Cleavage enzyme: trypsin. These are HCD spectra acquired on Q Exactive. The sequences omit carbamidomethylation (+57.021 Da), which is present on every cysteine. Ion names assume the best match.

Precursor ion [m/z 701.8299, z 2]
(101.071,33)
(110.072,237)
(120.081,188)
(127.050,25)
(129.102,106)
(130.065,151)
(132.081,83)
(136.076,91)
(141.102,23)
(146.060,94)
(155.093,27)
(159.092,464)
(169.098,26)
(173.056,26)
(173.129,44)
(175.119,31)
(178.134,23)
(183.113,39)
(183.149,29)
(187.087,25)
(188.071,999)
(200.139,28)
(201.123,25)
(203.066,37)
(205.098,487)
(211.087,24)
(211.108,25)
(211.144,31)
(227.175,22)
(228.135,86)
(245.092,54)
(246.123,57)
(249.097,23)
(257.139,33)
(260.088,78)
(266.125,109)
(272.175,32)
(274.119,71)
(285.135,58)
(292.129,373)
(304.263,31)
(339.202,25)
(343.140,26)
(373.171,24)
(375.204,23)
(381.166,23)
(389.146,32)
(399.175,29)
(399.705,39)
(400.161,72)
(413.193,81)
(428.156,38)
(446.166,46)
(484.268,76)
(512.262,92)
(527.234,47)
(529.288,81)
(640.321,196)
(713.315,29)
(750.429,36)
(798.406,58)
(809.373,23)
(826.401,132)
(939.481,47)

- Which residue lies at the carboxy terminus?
  That is tryptophan (W).

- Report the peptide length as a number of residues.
  Residues: 11.

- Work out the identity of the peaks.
  205.098 -> y1; 159.092 -> immonium W; 292.129 -> y2; 110.072 -> immonium H; 640.321 -> b5; 120.081 -> immonium F; 826.401 -> b6; 266.125 -> internal HQ; 512.262 -> b4; 228.135 -> b2; 413.193 -> internal FHQ; 260.088 -> internal GDS; 484.268 -> a4; 274.119 -> y2-H2O; 285.135 -> internal FH; 798.406 -> a6; 527.234 -> internal NFHQ; 939.481 -> b7; 446.166 -> y4-H2O; 203.066 -> internal DS; 257.139 -> internal FH-CO; 101.071 -> immonium Q; 389.146 -> y3-H2O; 399.175 -> internal NFH; 200.139 -> a2; 173.056 -> internal GD; 211.108 -> b2-NH3; 187.087 -> y1-H2O; 373.171 -> internal IGDS; 375.204 -> b3; 809.373 -> b6-NH3

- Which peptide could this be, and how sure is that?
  {"INFHQWIGDSW": "99%"}

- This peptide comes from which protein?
  Uncharacterized protein (BOX15_Mlig004483g1, A0A267ELJ2), residues 20 to 30 (shared; other genes: 1).

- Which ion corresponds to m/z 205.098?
  m/z: 205.098 | Ion: y1 | Description: the last residue (W), charge 1+

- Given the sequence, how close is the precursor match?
  The computed m/z is 701.8306; the error is therefore -1.0 ppm.

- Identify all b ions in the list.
  b2, b3, b4, b5, b6 and b7.